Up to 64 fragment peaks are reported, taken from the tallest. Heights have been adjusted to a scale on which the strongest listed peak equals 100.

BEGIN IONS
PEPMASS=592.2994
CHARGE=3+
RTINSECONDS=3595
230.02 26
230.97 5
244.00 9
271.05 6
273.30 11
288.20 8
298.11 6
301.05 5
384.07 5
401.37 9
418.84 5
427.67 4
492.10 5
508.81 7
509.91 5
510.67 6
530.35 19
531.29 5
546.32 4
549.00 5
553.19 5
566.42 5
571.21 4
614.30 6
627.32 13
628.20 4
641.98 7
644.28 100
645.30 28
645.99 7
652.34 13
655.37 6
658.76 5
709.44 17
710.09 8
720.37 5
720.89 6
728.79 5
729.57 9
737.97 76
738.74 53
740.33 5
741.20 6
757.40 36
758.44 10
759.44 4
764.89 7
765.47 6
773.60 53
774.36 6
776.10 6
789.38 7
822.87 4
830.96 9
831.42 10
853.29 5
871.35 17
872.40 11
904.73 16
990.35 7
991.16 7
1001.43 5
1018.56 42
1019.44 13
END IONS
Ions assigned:
m/z 230.02: b3
m/z 288.20: y2
m/z 301.05: b4
m/z 401.37: y3
m/z 530.35: y4
m/z 531.29: y4 isotope
m/z 627.32: y5-NH3
m/z 644.28: y5
m/z 645.30: y5 isotope
m/z 652.34: y10++
m/z 709.44: y11++
m/z 737.97: y12++
m/z 757.40: y6 or b8
m/z 773.60: y13++
m/z 831.42: y14++
m/z 871.35: b9
m/z 872.40: b9 isotope
m/z 904.73: y7
m/z 1018.56: y8
m/z 1019.44: y8 isotope
Match: GGDAGNRENFINELIR - 99%
Modified residues: none
Chemical formula: C74H119N25O26
Explained intensity: 62%
Bond coverage: 11 of 15
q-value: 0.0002
Protein match: Large ribosomal subunit protein uL30y (RPL7B, P60040)
Neutral mass: 1773.876 Da
Cleavage: one end was not made by the enzyme
Order not fixed by the main ion series: R7-E8, F10-I11, I15-R16

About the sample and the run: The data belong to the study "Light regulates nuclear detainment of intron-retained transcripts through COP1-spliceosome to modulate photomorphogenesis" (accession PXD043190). Taxonomy: Arabidopsis thaliana. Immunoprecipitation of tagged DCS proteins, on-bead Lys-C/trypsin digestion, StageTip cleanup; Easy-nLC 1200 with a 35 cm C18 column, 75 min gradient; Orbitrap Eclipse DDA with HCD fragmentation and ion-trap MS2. Conditions of this sample: genotype: DCS6 overexpression (YFP tag); treatment: immunoprecipitation bait DCS6 (YFP tag). The peptides result from digestion with trypsin. Precursor fragmentation: HCD. Expect fragment mass errors of up to 0.5 m/z.